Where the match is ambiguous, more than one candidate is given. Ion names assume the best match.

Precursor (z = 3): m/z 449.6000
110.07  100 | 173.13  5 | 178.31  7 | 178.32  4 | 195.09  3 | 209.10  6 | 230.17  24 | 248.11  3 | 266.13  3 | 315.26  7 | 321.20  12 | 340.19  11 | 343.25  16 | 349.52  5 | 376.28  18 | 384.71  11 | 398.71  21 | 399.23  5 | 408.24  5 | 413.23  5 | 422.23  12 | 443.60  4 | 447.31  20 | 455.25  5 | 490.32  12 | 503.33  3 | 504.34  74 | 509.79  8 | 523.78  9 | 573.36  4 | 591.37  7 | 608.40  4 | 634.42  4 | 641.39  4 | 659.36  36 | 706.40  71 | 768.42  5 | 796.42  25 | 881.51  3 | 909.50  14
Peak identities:
110.07 → immonium H
195.09 → internal HG
230.17 → tag ion
266.13 → internal HGA
315.26 → a1+
321.20 → y4++
343.25 → b1+
376.28 → y1+
413.23 → b5-H2O++
422.23 → b5++
443.60 → parent-H2O+++
447.31 → y2+
490.32 → b2+
504.34 → y3+
573.36 → b3-H2O+
591.37 → b3+
641.39 → y4+
706.40 → b4+
What it could be:
* (tmt)-LFTDHGAK(tmt) | high
Molecular formula: C56[13C]8H101N13[15N]2O16
Monoisotopic mass: 1345.7760 Da
Mass error: +1.6 ppm
Share of listed intensity explained: 66%
Bond coverage: 7 of 7
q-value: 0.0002
Observed mass: 1345.778 Da

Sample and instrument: Material from Arabidopsis thaliana was analysed. The sample: strain: Col-4; material: seedlings; genotype: wild type; medium: half-strength Murashige and Skoog, 1% sucrose, agar; fraction: 5. The digest was prepared with trypsin. Tandem mass spectra were obtained on Orbitrap Fusion Lumos by means of HCD fragmentation.